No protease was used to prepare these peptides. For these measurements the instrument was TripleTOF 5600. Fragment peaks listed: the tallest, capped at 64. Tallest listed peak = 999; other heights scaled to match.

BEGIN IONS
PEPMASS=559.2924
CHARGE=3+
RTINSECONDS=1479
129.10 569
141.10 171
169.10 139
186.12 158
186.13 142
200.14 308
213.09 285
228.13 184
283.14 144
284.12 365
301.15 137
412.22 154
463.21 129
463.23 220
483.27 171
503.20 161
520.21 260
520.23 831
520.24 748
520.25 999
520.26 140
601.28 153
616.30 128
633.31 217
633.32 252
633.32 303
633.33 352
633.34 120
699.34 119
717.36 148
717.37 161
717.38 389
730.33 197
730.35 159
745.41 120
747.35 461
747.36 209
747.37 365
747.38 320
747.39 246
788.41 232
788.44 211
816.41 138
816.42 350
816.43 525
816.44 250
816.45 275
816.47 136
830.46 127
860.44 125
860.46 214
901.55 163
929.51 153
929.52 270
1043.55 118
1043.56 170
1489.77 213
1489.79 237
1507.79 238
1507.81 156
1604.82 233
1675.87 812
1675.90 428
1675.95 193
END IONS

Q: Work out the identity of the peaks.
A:
ion	m/z
y4	463.21
y5	520.24
y6	633.32
y7	747.36
y8	860.44
y14	1507.79
y15	1604.82
b2	169.10
b3	284.12
b5	483.27
b7	717.36
b8	816.43
b9	929.51
b10	1043.55
y5-NH3	503.20
y6-NH3	616.30
y7-NH3	730.33
y14-H2O	1489.77
b7-H2O	699.34
a2	141.10
a8	788.44
precursor	1675.87
internal GKD	301.15
internal PDAK	412.22

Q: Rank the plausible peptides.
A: {"APDAKSFVLNLGKDSN": "99%"}

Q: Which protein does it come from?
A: Galectin-1 (LGALS1, P09382), residues 25 to 40.

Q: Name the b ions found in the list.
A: b2, b3, b5, b7, b8, b9 and b10.

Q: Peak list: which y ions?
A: y4, y5, y6, y7, y8, y14 and y15.

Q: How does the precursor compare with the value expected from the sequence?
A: The calculated m/z comes out at 559.2932, for an error of -1.4 ppm.